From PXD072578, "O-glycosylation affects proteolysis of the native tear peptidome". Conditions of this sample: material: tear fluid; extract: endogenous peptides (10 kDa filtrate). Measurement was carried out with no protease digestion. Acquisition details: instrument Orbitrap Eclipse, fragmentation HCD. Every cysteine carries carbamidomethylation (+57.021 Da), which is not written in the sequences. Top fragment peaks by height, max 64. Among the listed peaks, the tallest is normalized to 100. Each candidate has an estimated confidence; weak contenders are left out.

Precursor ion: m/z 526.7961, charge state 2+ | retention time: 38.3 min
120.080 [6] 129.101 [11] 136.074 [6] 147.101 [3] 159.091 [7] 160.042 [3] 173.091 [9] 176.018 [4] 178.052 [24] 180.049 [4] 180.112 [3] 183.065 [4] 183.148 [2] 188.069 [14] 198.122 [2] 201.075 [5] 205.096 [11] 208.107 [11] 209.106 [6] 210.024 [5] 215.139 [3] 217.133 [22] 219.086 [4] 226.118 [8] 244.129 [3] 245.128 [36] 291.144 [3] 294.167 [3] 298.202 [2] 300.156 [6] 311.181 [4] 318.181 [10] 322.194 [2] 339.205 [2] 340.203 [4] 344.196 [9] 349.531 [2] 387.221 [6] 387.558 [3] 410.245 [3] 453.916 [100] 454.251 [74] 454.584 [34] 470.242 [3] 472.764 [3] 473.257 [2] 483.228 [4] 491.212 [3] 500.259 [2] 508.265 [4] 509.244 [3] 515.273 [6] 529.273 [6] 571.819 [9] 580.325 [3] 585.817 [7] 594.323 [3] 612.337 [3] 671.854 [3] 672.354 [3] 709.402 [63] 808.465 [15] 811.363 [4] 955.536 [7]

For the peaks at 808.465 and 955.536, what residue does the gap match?
Taking the difference yields 147.071, in agreement with phenylalanine (F), residue mass 147.068.

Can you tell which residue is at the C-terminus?
Serine, written S.

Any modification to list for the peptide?
Nope.

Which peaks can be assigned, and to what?
m/z 120.080: imm(F)
m/z 217.133: a2
m/z 245.128: b2
m/z 300.156: y3
m/z 311.181: int PGR
m/z 344.196: b3
m/z 612.337: y6
m/z 709.402: y7
m/z 808.465: y8
m/z 955.536: y9

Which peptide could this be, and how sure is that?
PFVPGRVPPS, 98%